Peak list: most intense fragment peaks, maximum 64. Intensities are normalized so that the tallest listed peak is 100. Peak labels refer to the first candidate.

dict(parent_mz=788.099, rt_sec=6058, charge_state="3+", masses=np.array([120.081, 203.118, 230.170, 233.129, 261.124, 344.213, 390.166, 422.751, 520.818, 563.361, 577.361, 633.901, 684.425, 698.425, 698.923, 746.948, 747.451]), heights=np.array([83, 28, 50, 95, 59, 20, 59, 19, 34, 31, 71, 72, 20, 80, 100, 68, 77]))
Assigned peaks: 120.08: imm(F) | 230.17: whole tag | 233.13: PY-CO internal | 261.12: PY internal | 344.21: b1 | 390.17: PYE internal | 520.82: b5++ | 577.36: b6++ | 633.90: b7++ | 698.43: b8++ | 698.92: b8++ isotope | 746.95: b9++ | 747.45: b9++ isotope
Best candidate: (tmt)-NNK(tmt)PQLLEPIPYEFMA, 90%
Chemical formula: C104[13C]8H174N22[15N]2O29S
Theoretical neutral mass: 2361.2808 Da
Explained intensity: 90%
Bonds covered: 6 of 15
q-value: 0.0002

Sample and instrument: The sample analysed here came from Danio rerio. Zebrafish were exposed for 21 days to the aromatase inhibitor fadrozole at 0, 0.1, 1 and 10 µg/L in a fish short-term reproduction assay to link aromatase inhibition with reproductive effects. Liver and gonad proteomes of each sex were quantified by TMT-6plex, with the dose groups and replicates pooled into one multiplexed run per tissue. Peptides were produced with trypsin as the protease. Mass spectrometer: Q Exactive.